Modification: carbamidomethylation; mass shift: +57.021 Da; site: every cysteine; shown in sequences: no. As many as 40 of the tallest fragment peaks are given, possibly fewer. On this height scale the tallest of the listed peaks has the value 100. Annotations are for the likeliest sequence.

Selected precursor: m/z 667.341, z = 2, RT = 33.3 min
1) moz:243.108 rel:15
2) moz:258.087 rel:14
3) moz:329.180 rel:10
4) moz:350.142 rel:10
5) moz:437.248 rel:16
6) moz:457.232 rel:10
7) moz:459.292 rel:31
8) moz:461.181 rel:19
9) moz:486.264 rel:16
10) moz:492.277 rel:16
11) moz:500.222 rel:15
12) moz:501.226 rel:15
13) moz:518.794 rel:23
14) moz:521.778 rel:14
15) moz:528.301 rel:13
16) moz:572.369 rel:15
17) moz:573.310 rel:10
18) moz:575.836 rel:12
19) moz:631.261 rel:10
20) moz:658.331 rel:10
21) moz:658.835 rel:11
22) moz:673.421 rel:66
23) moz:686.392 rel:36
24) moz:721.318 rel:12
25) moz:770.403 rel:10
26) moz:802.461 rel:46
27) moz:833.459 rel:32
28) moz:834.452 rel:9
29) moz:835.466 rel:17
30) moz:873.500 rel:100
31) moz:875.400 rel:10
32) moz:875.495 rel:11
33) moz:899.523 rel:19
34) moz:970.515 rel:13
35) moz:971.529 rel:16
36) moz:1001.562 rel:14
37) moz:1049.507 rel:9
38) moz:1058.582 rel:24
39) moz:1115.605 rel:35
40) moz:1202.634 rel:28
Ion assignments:
- 873.500: y8
- 673.421: y6
- 802.461: y7
- 1115.605: y11
- 459.292: y4
- 1202.634: y12
- 1058.582: y10
- 461.181: b5
- 437.248: y8++
- 492.277: y9-H2O++
- 572.369: y5
- 243.108: GGQ internal
- 1001.562: y9
- 258.087: b3-H2O
- 658.835: precursor-NH3++
- 875.400: b9
- 329.180: y3-NH3
- 658.331: precursor-H2O++
Match: MSGGQAETLLQAK
Estimated confidence: 99%
Elemental formula: C55H96N16O20S; Calculated monoisotopic mass: 1332.6708 Da; Bonds covered: 9 of 12; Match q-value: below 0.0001; Species: Homo sapiens; Residues whose order the peaks leave open: L10-K13

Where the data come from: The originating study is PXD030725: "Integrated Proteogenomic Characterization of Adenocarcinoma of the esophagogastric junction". Organism of origin: Homo sapiens. Experimental condition: material: esophagogastric junction tissue. The proteins were cleaved with trypsin. Mass spectrometer used: autoflex.